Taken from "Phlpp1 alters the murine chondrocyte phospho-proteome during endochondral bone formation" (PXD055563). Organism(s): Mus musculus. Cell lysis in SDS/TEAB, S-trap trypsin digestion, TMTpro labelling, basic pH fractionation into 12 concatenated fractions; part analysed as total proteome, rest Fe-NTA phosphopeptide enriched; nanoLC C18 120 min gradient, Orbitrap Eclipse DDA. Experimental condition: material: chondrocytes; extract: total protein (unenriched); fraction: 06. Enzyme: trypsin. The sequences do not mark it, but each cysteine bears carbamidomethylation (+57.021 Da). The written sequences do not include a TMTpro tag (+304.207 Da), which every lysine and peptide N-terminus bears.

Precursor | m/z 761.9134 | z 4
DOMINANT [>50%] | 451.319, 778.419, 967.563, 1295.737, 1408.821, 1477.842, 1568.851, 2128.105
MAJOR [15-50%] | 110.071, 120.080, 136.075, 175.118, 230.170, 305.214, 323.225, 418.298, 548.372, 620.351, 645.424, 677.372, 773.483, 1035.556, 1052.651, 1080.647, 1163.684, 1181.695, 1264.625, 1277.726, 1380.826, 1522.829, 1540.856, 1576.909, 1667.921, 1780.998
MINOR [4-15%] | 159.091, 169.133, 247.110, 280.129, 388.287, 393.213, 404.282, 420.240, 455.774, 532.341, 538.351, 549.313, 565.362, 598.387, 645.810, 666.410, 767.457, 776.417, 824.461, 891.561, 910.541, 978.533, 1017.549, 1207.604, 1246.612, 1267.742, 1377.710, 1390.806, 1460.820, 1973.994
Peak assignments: {"imm H": 110.071, "imm F": 120.080, "y1": 175.118, "cleaved tag": 305.214, "b5++": 455.774, "b2": 532.341, "y4": 549.313, "y5": 620.351, "b3": 645.424, "y6": 677.372, "b4": 773.483, "b11-NH3++": 776.417, "y7": 778.419, "b5": 910.541, "b6": 967.563, "y9": 978.533, "y10-H2O": 1017.549, "y10": 1035.556, "a7": 1052.651, "b7": 1080.647, "b8-H2O": 1163.684, "b8": 1181.695, "y12": 1207.604, "y13-H2O": 1246.612, "y13": 1264.625, "a9": 1267.742, "b9-H2O": 1277.726, "b9": 1295.737, "y14": 1377.710, "a10": 1380.826, "b10-H2O": 1390.806, "b10": 1408.821, "a11": 1540.856, "b11": 1568.851, "b12": 1667.921, "b13": 1780.998}
Peptide call: NLLQHGITNLCVIGGDGSLTGANIFR, probability 95%
Theoretical neutral mass: 3043.6198 Da | Precursor error: +1.5 ppm | Explained intensity: 65% | Backbone bonds with an ion: 20 of 25 | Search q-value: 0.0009 | From protein: ATP-dependent 6-phosphofructokinase, liver type (Pfkl, P12382) | Organism: Mus musculus | Termini: one end was not made by the enzyme | Order not shown by the fragments: N1-L2, G15-D16, S18-L19, N23-F25